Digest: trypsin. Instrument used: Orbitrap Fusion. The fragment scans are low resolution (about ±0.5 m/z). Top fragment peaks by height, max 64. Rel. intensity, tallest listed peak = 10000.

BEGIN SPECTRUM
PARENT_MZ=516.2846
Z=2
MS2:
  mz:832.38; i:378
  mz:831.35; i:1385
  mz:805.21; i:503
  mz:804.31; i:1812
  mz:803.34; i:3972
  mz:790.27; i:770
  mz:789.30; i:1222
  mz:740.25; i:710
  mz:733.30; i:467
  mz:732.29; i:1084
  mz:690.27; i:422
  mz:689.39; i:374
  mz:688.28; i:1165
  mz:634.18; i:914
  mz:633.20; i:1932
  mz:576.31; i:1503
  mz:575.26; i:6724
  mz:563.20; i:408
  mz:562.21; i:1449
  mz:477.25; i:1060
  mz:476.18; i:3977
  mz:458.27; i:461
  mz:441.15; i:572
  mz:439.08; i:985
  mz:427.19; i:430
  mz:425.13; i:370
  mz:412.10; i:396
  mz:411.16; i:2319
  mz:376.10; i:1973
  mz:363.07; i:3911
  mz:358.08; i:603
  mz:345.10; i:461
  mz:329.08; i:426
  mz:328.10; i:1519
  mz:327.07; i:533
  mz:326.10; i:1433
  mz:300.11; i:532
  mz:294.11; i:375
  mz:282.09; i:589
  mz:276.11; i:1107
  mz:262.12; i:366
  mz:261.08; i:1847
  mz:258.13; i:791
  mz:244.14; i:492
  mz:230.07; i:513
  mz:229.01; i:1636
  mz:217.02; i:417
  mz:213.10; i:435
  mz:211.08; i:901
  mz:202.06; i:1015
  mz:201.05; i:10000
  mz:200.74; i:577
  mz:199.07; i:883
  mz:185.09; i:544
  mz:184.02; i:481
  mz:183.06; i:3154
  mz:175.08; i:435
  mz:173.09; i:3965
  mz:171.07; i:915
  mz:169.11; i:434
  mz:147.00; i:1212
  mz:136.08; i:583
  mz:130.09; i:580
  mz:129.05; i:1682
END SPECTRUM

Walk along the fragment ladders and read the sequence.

The precursor has m/z 516.2846 and charge 2+, which gives a neutral mass of 1030.555 Da.

y series, reading in from the C-terminus, initial value water plus a proton (19.018):
y1 147.00: +127.98 = K/Q
y2 276.11: +129.11 = E
y3 363.07: +86.96 = S
y4 476.18: +113.11 = L/I
y5 575.26: +99.08 = V
y6 688.28: +113.02 = L/I
y7 803.34: +115.06 = D
Whole peptide (MH+) minus the last y ion: 228.22 = a gap that fits D + L/I, or E + V, or M + P, or N + N (order open)

From these steps alone: [228.22 Da]DLVLSE(K/Q). L stands for leucine or isoleucine, which have the same mass.

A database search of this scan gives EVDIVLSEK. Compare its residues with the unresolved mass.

228.22 Da is EV, whose residues add up to 228.111.
Peptide mass: 1030.555 Da (calculated).

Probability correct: 0.99
Annotation:
m/z 129.05: y1-H2O
m/z 147.00: y1
m/z 201.05: a2
m/z 211.08: b2-H2O
m/z 229.01: b2
m/z 258.13: y2-H2O
m/z 276.11: y2
m/z 326.10: b3-H2O
m/z 345.10: y3-H2O
m/z 363.07: y3
m/z 439.08: b4-H2O
m/z 476.18: y4
m/z 477.25: y4 isotope
m/z 575.26: y5
m/z 576.31: y5 isotope
m/z 688.28: y6
m/z 689.39: y6 isotope
m/z 803.34: y7
m/z 804.31: y7 isotope